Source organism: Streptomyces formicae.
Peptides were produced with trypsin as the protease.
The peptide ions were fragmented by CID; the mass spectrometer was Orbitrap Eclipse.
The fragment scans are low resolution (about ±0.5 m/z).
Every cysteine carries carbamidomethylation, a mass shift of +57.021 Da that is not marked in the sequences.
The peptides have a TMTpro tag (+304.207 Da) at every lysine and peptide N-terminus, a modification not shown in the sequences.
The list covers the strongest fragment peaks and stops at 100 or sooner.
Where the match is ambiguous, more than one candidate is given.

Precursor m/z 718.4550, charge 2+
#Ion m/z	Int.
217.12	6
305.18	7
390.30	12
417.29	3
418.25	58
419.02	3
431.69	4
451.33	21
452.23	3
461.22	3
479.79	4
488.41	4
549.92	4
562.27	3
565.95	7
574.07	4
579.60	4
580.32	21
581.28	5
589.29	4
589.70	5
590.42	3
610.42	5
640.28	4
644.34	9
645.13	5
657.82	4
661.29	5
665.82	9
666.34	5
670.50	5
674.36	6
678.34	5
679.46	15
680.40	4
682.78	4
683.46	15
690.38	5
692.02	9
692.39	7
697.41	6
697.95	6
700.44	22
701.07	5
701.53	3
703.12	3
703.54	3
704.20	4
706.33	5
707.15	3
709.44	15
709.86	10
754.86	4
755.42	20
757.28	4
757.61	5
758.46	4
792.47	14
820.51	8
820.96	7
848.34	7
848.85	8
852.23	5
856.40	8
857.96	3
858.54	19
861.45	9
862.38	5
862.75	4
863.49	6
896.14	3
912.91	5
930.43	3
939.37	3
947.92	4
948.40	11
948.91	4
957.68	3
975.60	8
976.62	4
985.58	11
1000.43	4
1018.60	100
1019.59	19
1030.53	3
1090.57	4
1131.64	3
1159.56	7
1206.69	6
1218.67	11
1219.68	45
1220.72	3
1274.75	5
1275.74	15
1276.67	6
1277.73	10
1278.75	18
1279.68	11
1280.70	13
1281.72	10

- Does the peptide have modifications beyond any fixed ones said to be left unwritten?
  No, nothing to report.

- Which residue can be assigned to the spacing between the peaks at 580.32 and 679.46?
  Observed 99.14, residue mass 99.07, matched to valine (V).

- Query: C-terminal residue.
  K = lysine.

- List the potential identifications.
  LPELVEK
How sure: almost certain, 99%
Competing matches: none in contention

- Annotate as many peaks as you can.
  451.33 is y1; 580.32 is y2; 679.46 is y3; 792.47 is y4; 1018.60 is y6; 418.25 is b1; 644.34 is b3; 757.61 is b4; 985.58 is b6; 390.30 is a1; 709.44 is precursor-H2O^2; 452.23 is y1 iso1; 581.28 is y2 iso1; 680.40 is y3 iso1; 1019.59 is y6 iso1

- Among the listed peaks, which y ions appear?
  y1, y2, y3, y4 and y6.